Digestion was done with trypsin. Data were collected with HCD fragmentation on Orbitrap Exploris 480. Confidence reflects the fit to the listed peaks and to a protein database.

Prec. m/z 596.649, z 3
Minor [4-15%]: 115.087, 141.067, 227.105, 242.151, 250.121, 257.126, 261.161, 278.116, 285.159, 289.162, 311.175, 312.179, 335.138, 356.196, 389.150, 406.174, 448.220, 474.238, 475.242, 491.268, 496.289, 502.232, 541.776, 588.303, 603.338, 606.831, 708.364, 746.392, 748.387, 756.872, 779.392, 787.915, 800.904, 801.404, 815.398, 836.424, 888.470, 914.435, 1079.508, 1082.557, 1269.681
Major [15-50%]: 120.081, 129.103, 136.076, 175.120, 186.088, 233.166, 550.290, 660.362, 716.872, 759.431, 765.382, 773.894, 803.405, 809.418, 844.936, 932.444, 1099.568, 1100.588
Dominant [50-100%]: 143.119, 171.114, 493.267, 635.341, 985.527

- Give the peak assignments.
  y8 at 985.527 | b2 at 171.114 | y11++ at 635.341 | a2 at 143.119 | y8++ at 493.267 | y9++ at 550.290 | y12++ at 716.872 | y5 at 660.362 | b8 at 803.405 | y14++ at 809.418 | imm Y at 136.076 | y9 at 1099.568 | y13++ at 773.894 | y6 at 759.431 | int AN at 186.088 | y15++ at 844.936 | y13-NH3++ at 765.382 | y1 at 175.120 | b3 at 242.151 | y3 at 475.242 | y11 at 1269.681 | int NYGL at 448.220 | y10++ at 606.831 | y14-NH3++ isotope at 801.404 | int NY-CO at 250.121 | y9-NH3++ at 541.776 | y14-NH3++ at 800.904 | y2 at 312.179 | y7 at 888.470 | y9-NH3 at 1082.557 | int NY at 278.116 | int PE at 227.105 | y15-NH3++ at 836.424 | int AAN at 257.126 | b4 at 356.196 | y4 at 603.338 | int GLN at 285.159 | int NYG at 335.138 | int ANYG at 406.174 | b5-NH3 at 502.232 | y12-NH3++ at 708.364

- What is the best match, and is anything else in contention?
  VAANYGLNPEVGKYHR (prob. 99%)

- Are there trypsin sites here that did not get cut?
  Missed cleavages: 1; C-terminal to K13.

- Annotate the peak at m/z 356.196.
  That peak, m/z 356.196, is b4: the first 4 residues (VAAN), charge 1+.

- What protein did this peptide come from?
  DNA helicase II (DEACI_2538, A0A8S0WPQ5), residues 242 to 257.

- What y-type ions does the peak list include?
  y1, y2, y3, y4, y5, y6, y7, y8, y9, y10, y11, y12, y13, y14 and y15.